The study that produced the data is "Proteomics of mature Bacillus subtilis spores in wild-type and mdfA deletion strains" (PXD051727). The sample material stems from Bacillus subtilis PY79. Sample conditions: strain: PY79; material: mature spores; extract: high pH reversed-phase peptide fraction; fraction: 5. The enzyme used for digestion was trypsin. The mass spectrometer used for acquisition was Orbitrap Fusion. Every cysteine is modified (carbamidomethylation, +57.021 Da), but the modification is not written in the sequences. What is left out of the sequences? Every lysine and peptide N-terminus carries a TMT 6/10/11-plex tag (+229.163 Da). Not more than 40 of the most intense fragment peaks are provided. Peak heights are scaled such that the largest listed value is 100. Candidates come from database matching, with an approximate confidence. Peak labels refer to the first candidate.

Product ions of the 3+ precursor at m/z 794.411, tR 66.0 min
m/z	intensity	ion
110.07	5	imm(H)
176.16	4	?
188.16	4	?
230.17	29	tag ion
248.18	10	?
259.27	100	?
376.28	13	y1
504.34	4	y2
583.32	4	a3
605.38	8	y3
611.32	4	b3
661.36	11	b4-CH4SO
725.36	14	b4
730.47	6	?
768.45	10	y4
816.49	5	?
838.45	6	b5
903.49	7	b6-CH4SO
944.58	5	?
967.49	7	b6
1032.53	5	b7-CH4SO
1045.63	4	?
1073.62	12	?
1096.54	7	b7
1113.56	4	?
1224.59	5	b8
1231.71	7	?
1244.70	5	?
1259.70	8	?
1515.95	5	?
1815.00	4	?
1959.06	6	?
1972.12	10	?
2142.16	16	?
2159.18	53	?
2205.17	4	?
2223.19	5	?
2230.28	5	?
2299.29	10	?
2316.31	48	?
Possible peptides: {"M(ox)PHNLEEQFEIYTQK": "99%"}
PTMs: oxidation on M1; Chemical formula: C101[13C]8H167N23[15N]2O32S; Calculated mass: 2380.2139 Da; Matched intensity: 29%; Cleavages seen: 10 of 14; From protein: Pyruvate dehydrogenase E1 component subunit alpha (pdhA, P21881); Residues: 354-368; Organism: Bacillus subtilis